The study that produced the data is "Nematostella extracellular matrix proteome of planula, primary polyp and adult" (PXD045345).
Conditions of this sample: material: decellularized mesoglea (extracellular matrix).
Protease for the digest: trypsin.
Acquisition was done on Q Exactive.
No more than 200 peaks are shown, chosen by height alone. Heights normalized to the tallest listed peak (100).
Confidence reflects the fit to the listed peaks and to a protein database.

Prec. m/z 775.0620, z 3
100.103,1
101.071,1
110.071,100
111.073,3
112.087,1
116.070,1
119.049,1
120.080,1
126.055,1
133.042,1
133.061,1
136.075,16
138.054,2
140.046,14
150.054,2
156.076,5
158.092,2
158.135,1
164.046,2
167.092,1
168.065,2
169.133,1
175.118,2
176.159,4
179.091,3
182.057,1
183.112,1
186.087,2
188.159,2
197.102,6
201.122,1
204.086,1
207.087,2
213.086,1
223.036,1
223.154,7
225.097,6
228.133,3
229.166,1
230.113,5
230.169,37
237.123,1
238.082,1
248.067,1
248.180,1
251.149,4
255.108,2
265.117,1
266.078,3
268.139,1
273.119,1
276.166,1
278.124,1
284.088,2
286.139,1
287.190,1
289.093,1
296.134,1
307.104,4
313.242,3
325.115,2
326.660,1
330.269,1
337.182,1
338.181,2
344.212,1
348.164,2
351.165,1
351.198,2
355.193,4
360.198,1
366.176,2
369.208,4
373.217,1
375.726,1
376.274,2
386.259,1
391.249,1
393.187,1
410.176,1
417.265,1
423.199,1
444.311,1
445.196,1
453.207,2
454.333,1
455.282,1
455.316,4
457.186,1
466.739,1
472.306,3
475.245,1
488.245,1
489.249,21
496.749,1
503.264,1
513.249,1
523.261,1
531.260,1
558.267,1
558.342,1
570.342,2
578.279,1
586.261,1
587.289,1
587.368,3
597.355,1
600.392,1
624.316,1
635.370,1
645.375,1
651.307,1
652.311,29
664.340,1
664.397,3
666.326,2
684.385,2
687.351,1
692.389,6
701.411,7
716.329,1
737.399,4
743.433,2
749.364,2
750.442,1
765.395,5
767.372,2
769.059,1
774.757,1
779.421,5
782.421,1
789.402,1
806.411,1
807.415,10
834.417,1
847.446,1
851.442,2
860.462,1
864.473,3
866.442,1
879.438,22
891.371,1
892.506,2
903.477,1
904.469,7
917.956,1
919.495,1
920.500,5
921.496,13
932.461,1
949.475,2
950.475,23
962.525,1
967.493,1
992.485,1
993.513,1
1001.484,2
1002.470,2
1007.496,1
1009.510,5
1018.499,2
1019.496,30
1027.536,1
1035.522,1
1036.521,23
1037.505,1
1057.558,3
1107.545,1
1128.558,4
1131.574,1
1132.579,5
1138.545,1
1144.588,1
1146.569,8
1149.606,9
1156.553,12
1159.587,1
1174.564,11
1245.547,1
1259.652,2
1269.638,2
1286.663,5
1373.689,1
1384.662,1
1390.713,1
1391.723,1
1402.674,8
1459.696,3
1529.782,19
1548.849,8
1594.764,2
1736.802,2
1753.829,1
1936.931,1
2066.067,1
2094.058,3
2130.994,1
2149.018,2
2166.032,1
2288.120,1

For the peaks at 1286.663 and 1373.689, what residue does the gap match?
A residue mass of 87.032, that of serine (S), matches the observed gap of 87.026.

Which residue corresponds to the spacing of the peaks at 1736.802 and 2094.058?
Observed difference: 357.256. Matching residue: lysine (K) with a TMT 6/10/11-plex tag. Residue mass: 357.258.

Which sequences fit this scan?
(tmt)-GSDYINASHIDGYNK(tmt)PN
P(correct): 99%

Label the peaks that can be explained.
110.071 imm(H), 111.073 imm(H) M+1, 133.061 y1, 136.075 imm(Y), 158.092 int(NA-CO), 186.087 int(NA), 197.102 int(SH-CO), 207.087 int(SH-H2O), 213.086 y2-NH3, 223.154 int(HI-CO), 225.097 int(SH), 228.133 int(IN), 230.113 y2, 230.169 cleaved tag, 251.149 int(HI), 255.108 int(NAS-H2O), 273.119 int(NAS), 278.124 int(ASH-H2O), 286.139 int(IDG), 287.190 b1, 296.134 int(ASH), 338.181 int(SHI), 366.176 int(HID), 410.176 int(NASH), 423.199 int(HIDG), 444.311 int(NK(tmt)-CO), 453.207 int(SHID), 455.316 int(K(tmt)P), 472.306 int(NK(tmt)), 489.249 b3, 570.342 y3-NH3, 587.368 y3, 624.316 a4, 635.370 int(YNK(tmt)), 652.311 b4, 684.385 y4-NH3, 687.351 y10^2, 692.389 int(GYNK(tmt)), 701.411 y4, 737.399 a5, 765.395 b5, 769.059 p-H2O^3, 847.446 y5-NH3, 851.442 a6, 864.473 y5, 879.438 b6, 904.469 y6-NH3, 917.956 y14^2, 921.496 y6, 932.461 b7-H2O, 950.475 b7, 1009.510 a8, 1019.496 b8-H2O, 1036.521 y7, 1037.505 b8, 1132.579 y8-NH3, 1146.569 a9, 1149.606 y8, 1156.553 b9-H2O, 1174.564 b9, 1269.638 b10-H2O, 1286.663 y9, 1373.689 y10, 1384.662 b11-H2O, 1402.674 b11, 1459.696 b12, 1736.802 b14, 2066.067 a15, 2094.058 b15

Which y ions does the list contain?
y1, y2, y3, y4, y5, y6, y7, y8, y9, y10 and y14.

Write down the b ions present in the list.
b1, b3, b4, b5, b6, b7, b8, b9, b11, b12, b14 and b15.

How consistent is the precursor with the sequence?
The theoretical value, m/z 775.0621, yields a relative error of -0.2 ppm.